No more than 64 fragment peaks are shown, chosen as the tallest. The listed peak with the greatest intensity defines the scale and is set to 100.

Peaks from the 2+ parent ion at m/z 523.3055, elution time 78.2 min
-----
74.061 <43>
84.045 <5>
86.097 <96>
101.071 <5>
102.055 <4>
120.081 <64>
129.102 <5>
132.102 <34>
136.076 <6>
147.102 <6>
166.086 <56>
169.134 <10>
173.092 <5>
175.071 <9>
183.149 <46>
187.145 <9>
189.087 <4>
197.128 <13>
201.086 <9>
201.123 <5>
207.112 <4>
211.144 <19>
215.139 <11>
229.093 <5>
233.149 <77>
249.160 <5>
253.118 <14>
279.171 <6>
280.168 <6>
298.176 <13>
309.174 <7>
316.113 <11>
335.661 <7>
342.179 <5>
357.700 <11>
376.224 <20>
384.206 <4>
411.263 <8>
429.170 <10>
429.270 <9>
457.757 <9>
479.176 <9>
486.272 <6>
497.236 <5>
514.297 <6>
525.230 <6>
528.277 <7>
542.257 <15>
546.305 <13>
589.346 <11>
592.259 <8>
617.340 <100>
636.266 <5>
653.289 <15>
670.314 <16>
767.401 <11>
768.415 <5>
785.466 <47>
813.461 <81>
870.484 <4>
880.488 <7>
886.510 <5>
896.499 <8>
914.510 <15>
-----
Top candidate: REFIAPVTL 99%
PTMs: none | Chemical formula: C49H80N12O13 | Theoretical neutral mass: 1044.5968 Da | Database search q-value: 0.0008 | Neutral mass: 1044.596 Da | Order not fixed by the main ion series: R1-I4
Annotated peaks:
Imm-T	74.061
Imm-E-H2O	84.045
Imm-L/I	86.097
Imm-E	102.055
Imm-F	120.081
y1	132.102
internal-PV-CO	169.134
internal-PV	197.128
internal-VT	201.123
y2-H2O	215.139
y2	233.149
internal-PVT	298.176
b5++	309.174
b6++	357.700
y4-H2O	411.263
y4	429.270
b8++	457.757
precursor-H2O++	514.297
b4	546.305
a5	589.346
b5	617.340
a7	785.466
b7	813.461
a8	886.510
b8-H2O	896.499
b8	914.510
Probable co-eluting peptide: AENNIQPIF [z=2] - y1 166.086, b2 201.086, y2 279.171, y3 376.224, b4 429.170, b5 542.257, b6 670.314

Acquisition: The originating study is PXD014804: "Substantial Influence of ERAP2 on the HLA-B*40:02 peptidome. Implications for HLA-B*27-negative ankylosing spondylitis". Species sampled: Homo sapiens. Conditions of this sample: strain: HMy2.C1R transfected with HLA-B*40:02; material: B lymphoblastoid cells; extract: HLA class I-bound peptides (W6/32 immunoaffinity, acid elution). Enzyme: none (no digestion step). Fragment spectra were generated by HCD and measured on Q Exactive.